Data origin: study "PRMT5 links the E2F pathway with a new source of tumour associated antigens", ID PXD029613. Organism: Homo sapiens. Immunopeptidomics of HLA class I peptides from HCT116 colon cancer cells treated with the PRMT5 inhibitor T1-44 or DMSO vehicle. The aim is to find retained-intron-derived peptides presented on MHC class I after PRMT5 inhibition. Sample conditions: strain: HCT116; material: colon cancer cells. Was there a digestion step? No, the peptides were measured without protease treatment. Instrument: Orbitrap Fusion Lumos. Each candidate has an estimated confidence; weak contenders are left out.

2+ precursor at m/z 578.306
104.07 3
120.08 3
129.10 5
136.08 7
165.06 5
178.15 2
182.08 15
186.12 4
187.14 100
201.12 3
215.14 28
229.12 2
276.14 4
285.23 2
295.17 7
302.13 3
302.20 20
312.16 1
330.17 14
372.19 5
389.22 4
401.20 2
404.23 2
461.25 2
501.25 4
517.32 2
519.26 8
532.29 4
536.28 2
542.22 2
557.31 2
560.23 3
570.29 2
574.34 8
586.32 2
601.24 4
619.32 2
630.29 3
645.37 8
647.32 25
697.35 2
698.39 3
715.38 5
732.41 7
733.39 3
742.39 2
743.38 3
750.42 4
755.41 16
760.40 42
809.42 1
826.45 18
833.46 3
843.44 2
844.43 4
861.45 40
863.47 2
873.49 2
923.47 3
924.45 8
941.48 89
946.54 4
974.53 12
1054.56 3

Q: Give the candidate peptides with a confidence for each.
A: TLDAGKFQIY 99%

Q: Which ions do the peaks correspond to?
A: 120.08 = immonium F | 136.08 = immonium Y | 182.08 = y1 | 186.12 = int(GK) | 187.14 = a2 | 201.12 = int(LD-CO) | 215.14 = b2 | 229.12 = int(LD) | 276.14 = int(FQ) | 295.17 = y2 | 312.16 = b3-H2O | 330.17 = b3 | 372.19 = int(DAGK) | 389.22 = int(FQI) | 401.20 = b4 | 404.23 = int(KFQ) | 461.25 = int(GKFQ) | 517.32 = int(KFQI) | 570.29 = y4 | 586.32 = b6 | 698.39 = y5 | 715.38 = b7-H2O | 733.39 = b7 | 755.41 = y6 | 809.42 = y7-NH3 | 826.45 = y7 | 833.46 = a8 | 843.44 = b8-H2O | 844.43 = b8-NH3 | 861.45 = b8 | 923.47 = y8-H2O | 924.45 = y8-NH3 | 941.48 = y8 | 946.54 = a9 | 974.53 = b9 | 1054.56 = y9

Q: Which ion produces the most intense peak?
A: Peak m/z 187.14 -> a2: the first 2 residues (TL), charge 1+, minus CO.

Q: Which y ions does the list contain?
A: y1, y2, y4, y5, y6, y7, y8 and y9.